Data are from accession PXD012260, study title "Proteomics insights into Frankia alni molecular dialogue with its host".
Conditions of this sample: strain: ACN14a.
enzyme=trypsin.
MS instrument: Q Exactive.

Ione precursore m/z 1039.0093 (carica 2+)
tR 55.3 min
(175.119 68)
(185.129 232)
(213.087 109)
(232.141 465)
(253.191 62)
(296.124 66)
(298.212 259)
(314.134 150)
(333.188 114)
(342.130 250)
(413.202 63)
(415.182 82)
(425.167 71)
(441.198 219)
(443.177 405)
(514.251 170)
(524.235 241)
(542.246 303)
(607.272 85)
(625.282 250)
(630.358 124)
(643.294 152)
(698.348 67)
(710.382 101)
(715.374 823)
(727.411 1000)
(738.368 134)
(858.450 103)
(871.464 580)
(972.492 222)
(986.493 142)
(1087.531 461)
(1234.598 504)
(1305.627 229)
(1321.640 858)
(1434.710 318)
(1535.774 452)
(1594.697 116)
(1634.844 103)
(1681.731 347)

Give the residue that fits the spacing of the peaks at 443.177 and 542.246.
The residue mass of valine (V) is 99.068, which matches the gap of 99.069.

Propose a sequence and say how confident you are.
TPDEVTISFTDGVPTGLDGR
Conf.: firm, 99%

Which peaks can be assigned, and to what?
- 175.12: y1
- 232.14: y2
- 715.37: y7
- 871.46: y9
- 986.49: y10
- 1087.53: y11
- 1234.60: y12
- 1321.64: y13
- 1434.71: y14
- 1535.77: y15
- 1634.84: y16
- 314.13: b3
- 443.18: b4
- 542.25: b5
- 643.29: b6
- 698.35: y7-NH3
- 296.12: b3-H2O
- 425.17: b4-H2O
- 524.24: b5-H2O
- 625.28: b6-H2O
- 738.37: b7-H2O
- 415.18: a4
- 514.25: a5
- 213.09: internal PD
- 342.13: internal PDE
- 441.20: internal PDEV

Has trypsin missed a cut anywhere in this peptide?
None present.

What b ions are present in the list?
b3, b4, b5 and b6.

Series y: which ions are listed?
y1, y2, y7, y9, y10, y11, y12, y13, y14, y15 and y16.

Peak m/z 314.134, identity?
Assignment for m/z 314.134: b3, i.e. the first 3 residues (TPD), charge 1+.